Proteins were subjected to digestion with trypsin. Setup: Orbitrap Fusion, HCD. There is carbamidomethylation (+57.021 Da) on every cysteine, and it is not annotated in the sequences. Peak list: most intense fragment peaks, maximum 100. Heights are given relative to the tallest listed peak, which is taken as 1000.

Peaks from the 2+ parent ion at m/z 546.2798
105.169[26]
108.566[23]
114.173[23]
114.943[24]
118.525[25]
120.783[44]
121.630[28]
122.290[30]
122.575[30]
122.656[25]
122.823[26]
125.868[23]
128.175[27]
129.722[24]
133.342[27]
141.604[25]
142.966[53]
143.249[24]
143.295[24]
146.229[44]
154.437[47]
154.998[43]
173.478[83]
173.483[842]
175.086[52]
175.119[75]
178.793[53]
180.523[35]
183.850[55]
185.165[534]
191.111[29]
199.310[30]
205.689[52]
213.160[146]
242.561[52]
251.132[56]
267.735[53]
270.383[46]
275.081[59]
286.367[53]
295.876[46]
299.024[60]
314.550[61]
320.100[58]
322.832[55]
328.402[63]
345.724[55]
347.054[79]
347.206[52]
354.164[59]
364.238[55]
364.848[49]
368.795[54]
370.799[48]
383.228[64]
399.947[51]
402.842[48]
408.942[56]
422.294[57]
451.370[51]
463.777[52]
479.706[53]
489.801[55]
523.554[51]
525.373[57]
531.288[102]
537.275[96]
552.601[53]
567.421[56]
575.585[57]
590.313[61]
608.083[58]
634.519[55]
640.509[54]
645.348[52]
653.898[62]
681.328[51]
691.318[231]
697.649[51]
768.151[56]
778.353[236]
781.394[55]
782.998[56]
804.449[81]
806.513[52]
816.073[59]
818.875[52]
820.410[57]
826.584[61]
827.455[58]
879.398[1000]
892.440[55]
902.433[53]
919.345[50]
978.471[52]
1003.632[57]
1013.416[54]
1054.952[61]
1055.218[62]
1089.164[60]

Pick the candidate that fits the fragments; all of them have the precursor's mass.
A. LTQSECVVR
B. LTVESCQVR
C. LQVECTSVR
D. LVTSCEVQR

D fits best. Matched b and y ions stand at 2 for A, 3 for B, 2 for C and 7 for D.

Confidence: 0.99
Peak assignments:
y1 175.119
a2 185.165
b2 213.160
b4-H2O 383.228
y4 531.288
precursor-H2O^2+ 537.275
y5 691.318
y6 778.353
y7 879.398
y8 978.471